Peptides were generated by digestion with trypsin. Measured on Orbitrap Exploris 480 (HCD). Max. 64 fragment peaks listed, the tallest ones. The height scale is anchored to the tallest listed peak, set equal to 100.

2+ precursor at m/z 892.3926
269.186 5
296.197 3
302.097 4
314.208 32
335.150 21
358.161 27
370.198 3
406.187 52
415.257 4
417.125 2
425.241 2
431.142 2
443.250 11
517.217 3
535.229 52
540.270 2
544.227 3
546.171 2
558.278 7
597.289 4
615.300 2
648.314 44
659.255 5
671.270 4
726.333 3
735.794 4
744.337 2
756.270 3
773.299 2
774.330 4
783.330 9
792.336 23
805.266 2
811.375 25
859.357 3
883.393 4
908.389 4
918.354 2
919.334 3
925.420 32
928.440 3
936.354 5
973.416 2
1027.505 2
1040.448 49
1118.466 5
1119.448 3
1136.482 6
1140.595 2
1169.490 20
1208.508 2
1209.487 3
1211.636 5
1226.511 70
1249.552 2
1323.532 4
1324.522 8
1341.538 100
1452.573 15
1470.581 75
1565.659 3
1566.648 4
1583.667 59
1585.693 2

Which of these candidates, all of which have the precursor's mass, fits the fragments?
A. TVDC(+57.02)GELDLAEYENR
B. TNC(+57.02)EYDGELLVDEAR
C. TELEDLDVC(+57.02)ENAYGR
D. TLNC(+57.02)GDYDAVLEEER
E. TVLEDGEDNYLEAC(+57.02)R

Option E, TVLEDGEDNYLEAC(+57.02)R.

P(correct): 99%
Matched peaks:
- b3-H2O, 296.197
- internal-EDG, 302.097
- b3, 314.208
- y2, 335.150
- internal-LED, 358.161
- y3, 406.187
- a4, 415.257
- internal-DGED, 417.125
- b4-H2O, 425.241
- internal-EDGE, 431.142
- b4, 443.250
- y4-H2O, 517.217
- y4, 535.229
- b5-H2O, 540.270
- b5, 558.278
- b6-H2O, 597.289
- b6, 615.300
- y5, 648.314
- y11(2+), 671.270
- b7-H2O, 726.333
- y12(2+), 735.794
- b7, 744.337
- y13-H2O(2+), 783.330
- y13(2+), 792.336
- y6, 811.375
- prec-H2O(2+), 883.393
- y7-NH3, 908.389
- y7, 925.420
- b9, 973.416
- y8, 1040.448
- b10-H2O, 1118.466
- b10-NH3, 1119.448
- b10, 1136.482
- y9, 1169.490
- y10-H2O, 1208.508
- y10-NH3, 1209.487
- y10, 1226.511
- b11, 1249.552
- y11-H2O, 1323.532
- y11-NH3, 1324.522
- y11, 1341.538
- y12-H2O, 1452.573
- y12, 1470.581
- y13-H2O, 1565.659
- y13-NH3, 1566.648
- y13, 1583.667